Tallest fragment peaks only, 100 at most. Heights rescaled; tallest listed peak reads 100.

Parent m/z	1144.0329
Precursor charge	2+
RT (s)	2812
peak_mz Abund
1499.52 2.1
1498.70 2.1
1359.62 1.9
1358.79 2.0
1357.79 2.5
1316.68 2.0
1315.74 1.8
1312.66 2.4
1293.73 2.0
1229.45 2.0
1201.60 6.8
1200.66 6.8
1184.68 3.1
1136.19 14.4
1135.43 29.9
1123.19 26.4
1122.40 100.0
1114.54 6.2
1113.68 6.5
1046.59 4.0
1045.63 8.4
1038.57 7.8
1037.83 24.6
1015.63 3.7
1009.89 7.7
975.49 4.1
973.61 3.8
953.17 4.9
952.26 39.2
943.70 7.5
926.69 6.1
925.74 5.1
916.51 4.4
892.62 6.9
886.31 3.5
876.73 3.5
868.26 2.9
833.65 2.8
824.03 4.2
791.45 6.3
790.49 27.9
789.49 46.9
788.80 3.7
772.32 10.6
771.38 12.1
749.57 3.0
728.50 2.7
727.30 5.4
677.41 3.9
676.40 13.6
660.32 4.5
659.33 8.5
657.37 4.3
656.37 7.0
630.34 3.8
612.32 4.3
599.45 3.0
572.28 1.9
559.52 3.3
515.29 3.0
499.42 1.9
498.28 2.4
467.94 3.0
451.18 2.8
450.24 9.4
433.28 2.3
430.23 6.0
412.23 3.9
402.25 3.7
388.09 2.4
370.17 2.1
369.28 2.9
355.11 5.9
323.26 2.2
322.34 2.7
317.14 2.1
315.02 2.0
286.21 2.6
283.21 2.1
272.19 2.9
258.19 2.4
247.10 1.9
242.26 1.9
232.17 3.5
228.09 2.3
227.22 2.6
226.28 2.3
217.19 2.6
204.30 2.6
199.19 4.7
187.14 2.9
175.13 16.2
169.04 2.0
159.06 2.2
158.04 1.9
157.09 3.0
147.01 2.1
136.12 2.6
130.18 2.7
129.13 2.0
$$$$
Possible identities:
- TPADRDDTSQPQADIPEQFR - 99%
Calculated mass: 2286.0513 Da
Mass error: -0.0 ppm
Cleavages seen: 12 of 19
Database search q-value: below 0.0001
Measured neutral mass: 2286.051 Da
Annotation: 157.09 y1-H2O, 175.13 y1, 199.19 b2, 242.26 a3, 322.34 y2, 433.28 y3-NH3, 450.24 y3, 451.18 y3 isotope, 656.37 b6, 659.33 y5-NH3, 660.32 y5-NH3 isotope, 676.40 y5, 677.41 y5 isotope, 771.38 b7, 789.49 y6, 790.49 y6 isotope, 952.26 y16 2+, 975.49 y8, 1135.43 precursor-H2O 2+, 1184.68 b11, 1200.66 y10, 1312.66 b12, 1498.70 b14, 1499.52 b14 isotope

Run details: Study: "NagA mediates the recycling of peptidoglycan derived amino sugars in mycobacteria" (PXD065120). Sampled organism(s): Mycolicibacterium smegmatis. Conditions of this sample: material: whole cells; medium: Middlebrook 7H9; time: mid-exponential phase (OD600 0.8); genotype: wild type. Protein cleavage by trypsin. The instrument was Orbitrap Fusion. Expect fragment mass errors of up to 0.5 m/z.